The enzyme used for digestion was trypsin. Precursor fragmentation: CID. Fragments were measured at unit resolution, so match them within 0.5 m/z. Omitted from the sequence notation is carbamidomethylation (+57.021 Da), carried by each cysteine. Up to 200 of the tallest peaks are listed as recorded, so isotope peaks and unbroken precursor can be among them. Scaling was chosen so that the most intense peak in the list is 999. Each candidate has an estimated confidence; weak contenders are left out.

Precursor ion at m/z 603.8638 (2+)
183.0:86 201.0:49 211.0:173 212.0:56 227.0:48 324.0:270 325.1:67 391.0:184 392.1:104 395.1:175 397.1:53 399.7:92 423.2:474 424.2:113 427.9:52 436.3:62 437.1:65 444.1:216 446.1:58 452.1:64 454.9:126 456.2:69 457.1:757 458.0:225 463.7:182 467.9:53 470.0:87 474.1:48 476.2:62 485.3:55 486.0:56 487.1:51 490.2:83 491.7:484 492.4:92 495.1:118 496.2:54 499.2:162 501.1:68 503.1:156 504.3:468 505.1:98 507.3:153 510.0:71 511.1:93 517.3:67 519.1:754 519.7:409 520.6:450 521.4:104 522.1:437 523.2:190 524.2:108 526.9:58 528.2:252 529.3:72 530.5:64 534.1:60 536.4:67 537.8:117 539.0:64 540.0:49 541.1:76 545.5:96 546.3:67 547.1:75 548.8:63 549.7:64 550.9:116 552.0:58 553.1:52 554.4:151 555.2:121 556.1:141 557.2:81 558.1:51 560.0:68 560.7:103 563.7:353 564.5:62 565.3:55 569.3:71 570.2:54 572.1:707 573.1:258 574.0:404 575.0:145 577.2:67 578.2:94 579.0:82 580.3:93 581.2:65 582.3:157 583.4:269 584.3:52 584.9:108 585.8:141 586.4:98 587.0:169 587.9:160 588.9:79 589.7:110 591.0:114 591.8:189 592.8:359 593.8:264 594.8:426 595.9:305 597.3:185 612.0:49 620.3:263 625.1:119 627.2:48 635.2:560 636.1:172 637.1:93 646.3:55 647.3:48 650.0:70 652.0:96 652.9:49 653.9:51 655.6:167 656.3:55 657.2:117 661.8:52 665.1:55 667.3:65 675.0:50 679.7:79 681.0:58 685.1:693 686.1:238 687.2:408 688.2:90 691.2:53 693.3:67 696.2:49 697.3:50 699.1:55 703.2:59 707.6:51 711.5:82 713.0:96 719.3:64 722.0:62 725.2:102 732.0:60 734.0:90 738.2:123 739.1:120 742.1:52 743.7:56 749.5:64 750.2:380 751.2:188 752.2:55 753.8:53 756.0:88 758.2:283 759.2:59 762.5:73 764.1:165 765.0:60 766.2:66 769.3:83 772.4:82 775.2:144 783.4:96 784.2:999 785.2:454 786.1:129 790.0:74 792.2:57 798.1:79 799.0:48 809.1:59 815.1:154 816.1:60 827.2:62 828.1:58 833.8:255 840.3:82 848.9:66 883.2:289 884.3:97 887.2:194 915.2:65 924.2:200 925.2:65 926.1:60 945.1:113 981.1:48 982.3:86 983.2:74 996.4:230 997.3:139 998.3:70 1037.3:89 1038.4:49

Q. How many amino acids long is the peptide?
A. Peptide length = 11 residues.

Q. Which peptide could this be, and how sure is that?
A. PILVVLDPQGR (99%)

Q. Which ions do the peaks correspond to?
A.
784.2  y7
457.1  y4
572.1  y5
685.1  y6
635.2  b6
423.2  b4
785.2  y7 iso1
522.1  b5
594.8  precursor-H2O²⁺
750.2  b7
883.2  y8
324.0  b3
573.1  y5 iso1
686.1  y6 iso1
996.4  y9
458.0  y4 iso1
523.2  b5 iso1
751.2  b7 iso1
395.1  a4
211.0  b2
636.1  b6 iso1
997.3  y9 iso1
424.2  b4 iso1
884.3  y8 iso1
766.2  y7-H2O

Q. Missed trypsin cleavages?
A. None were missed.

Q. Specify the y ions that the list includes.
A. y4, y5, y6, y7, y8 and y9.

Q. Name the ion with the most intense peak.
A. The ion y7 gives the peak at m/z 784.2; it corresponds to the last 7 residues (VLDPQGR), charge 1+.

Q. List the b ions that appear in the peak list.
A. b2, b3, b4, b5, b6 and b7.